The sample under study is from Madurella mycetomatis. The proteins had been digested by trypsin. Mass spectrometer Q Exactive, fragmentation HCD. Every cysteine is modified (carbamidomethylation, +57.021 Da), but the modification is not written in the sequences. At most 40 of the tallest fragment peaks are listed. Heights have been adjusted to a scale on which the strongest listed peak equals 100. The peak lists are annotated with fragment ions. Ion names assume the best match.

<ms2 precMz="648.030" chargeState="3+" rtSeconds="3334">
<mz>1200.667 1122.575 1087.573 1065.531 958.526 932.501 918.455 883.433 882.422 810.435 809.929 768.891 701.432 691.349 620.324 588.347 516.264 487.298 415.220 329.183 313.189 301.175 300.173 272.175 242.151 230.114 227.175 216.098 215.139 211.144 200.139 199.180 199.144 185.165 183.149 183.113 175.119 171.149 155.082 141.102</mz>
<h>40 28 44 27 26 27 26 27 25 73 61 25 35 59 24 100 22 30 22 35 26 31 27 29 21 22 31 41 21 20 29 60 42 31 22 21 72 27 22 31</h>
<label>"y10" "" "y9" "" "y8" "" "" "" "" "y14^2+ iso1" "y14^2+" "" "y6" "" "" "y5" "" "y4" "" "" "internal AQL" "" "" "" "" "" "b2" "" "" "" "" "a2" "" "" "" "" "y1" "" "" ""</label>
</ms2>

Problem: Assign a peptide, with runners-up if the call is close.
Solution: ILPPPSHLEEQITAQLR (0.99)

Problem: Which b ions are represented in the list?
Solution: b2.

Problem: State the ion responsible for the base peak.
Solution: Ion y5 is the peak at m/z 588.347: the last 5 residues (TAQLR), charge 1+.